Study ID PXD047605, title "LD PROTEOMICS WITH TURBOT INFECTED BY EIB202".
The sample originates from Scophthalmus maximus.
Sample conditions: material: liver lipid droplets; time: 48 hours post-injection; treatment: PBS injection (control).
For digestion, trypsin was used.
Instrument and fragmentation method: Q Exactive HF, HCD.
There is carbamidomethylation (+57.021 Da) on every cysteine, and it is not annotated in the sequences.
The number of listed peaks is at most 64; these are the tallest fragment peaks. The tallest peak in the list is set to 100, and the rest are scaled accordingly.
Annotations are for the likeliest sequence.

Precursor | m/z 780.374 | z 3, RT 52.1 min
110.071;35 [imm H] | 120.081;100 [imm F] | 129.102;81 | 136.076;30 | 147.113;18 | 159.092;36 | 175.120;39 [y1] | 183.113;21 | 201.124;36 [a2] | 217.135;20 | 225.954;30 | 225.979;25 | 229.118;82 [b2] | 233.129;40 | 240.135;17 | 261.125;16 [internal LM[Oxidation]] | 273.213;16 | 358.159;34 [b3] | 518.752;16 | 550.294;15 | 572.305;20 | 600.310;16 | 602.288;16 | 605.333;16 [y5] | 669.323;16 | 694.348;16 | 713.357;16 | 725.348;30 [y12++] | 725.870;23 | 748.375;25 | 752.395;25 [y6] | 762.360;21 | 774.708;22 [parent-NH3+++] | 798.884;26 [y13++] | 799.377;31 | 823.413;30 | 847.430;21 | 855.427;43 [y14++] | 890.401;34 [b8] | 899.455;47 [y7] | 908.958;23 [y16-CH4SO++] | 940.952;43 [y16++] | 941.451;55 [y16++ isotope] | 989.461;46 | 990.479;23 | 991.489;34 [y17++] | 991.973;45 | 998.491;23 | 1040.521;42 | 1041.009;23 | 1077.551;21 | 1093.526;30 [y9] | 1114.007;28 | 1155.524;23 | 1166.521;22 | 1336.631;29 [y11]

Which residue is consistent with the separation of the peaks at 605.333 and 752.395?
Difference 147.062, in line with phenylalanine (F) (residue mass 147.068).

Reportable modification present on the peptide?
Yes. Modification entry: oxidation on M8.

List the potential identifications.
LDETGNLM[Oxidation]INEGHFFSETIR
Reliability: 0.99

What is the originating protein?
Spectrin alpha chain, non-erythrocytic 1 (F2P81_016416, A0A6A4SL42), residues 180 to 199; it is shared, with other genes numbering 2.

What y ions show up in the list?
y1, y5, y6, y7, y9, y11, y12, y13, y14, y16 and y17.

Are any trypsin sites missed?
There are none.